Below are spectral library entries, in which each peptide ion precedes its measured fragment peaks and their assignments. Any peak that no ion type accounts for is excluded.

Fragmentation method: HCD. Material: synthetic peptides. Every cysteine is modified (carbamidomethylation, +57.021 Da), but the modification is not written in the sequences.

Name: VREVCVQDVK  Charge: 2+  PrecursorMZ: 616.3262
> 1115.5522  18 <y_9-NH3>
> 1085.5405  43 <b_9>
> 986.4722  999 <b_8>
> 976.4731  21 <y_8>
> 969.4440  49 <b_8-NH3>
> 871.4447  93 <b_7>
> 843.4492  58 <a_7>
> 748.3607  20 <y_6>
> 743.3859  184 <b_6>
> 726.3552  19 <b_6-NH3>
> 715.3915  163 <a_6>
> 644.3182  252 <b_5>
> 627.2911  24 <b_5-NH3>
> 607.8153  20 <p-NH3++>
> 558.2806  15 <y_9-NH3++>
> 503.1911  31 <int CVQD>
> 493.7412  24 <b_8++>
> 489.2671  15 <y_4>
> 484.2881  111 <b_4>
> 472.2380  29 <y_4-NH3>
> 471.2567  19 <y_4-H2O>
> 467.2620  21 <b_4-NH3>
> 456.2912  30 <a_4>
> 389.1511  15 <int EVC>
> 388.1657  15 <int CVQ>
> 385.2195  40 <b_3>
> 372.1972  31 <b_6++>
> 368.1928  42 <b_3-NH3>
> 361.2073  51 <y_3>
> 343.1605  42 <int VQD>
> 322.6625  76 <b_5++>
> 260.1061  31 <int VC>
> 256.1758  30 <b_2>
> 246.1810  356 <y_2>
> 244.0929  72 <int QD>
> 239.1503  77 <b_2-NH3>
> 232.1116  22 <int VC-CO>
> 228.1705  42 <y_2-H2O>
> 228.1335  16 <int VQ>
> 147.1128  379 <y_1>
> 133.0430  27 <imm(C(cam))>
> 130.0863  221 <y_1-NH3>
> 129.1023  256 <y_1-H2O>
> 101.0709  19 <imm(Q)>
P(correct): 0.99

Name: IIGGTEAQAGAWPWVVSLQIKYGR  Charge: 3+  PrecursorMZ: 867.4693
> 1445.8235  948 <y_12>
> 1348.7577  146 <y_11>
> 1187.6239  655 <y_22++>
> 1179.1095  135 <y_22-NH3++>
> 1162.7034  248 <y_10>
> 1155.5714  118 <b_12>
> 1080.0721  120 <y_19++>
> 1063.6278  590 <y_9>
> 1016.0540  394 <y_18++ isotope>
> 1015.5500  266 <y_18++>
> 980.0321  268 <y_17++>
> 971.5172  206 <y_17-NH3++>
> 964.5511  412 <y_8>
> 916.0076  545 <y_16++>
> 880.4846  495 <y_15++>
> 877.5231  124 <y_7>
> 861.7831  175 <p-NH3+++>
> 816.4564  413 <y_13++>
> 770.4045  129 <b_8>
> 764.4361  165 <y_6>
> 723.4142  999 <y_12++>
> 636.3782  167 <y_5>
> 523.2964  157 <y_4>
> 395.2026  173 <y_3>
> 284.1402  188 <int WP>
> 231.0967  273 <int TE>
> 227.1750  309 <b_2>
> 199.1801  933 <a_2>
> 159.0916  347 <imm(W)>
> 136.0756  194 <imm(Y)>
P(correct): 0.99

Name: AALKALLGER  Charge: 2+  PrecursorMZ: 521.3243
> 899.5680  90 <y_8>
> 786.4836  362 <y_7>
> 769.4600  24 <y_7-NH3>
> 658.3881  999 <y_6>
> 641.3652  21 <y_6-NH3>
> 640.3771  13 <y_6-H2O>
> 587.3514  352 <y_5>
> 570.3232  12 <y_5-NH3>
> 568.3813  23 <b_6>
> 485.8071  30 <y_9++>
> 474.2672  194 <y_4>
> 457.2401  37 <y_4-NH3>
> 455.2975  73 <b_5>
> 450.2876  48 <y_8++>
> 437.2870  37 <b_5-H2O>
> 427.3055  13 <a_5>
> 426.3074  22 <int LKAL>
> 393.7452  186 <y_7++>
> 385.2308  48 <y_7-NH3++>
> 384.2601  30 <b_4>
> 361.1830  126 <y_3>
> 344.1566  44 <y_3-NH3>
> 313.2232  38 <int ALK>
> 304.1622  10 <y_2>
> 300.1548  11 <int LGE>
> 256.1656  38 <b_3>
> 242.1862  119 <int LK>
> 200.1393  11 <int KA>
> 187.0712  10 <int GE>
> 185.1285  22 <int AL>
> 175.1190  140 <y_1>
> 158.0925  24 <y_1-NH3>
> 157.1336  26 <int AL-CO>
> 143.0817  95 <b_2>
> 115.0868  68 <a_2>
P(correct): 0.99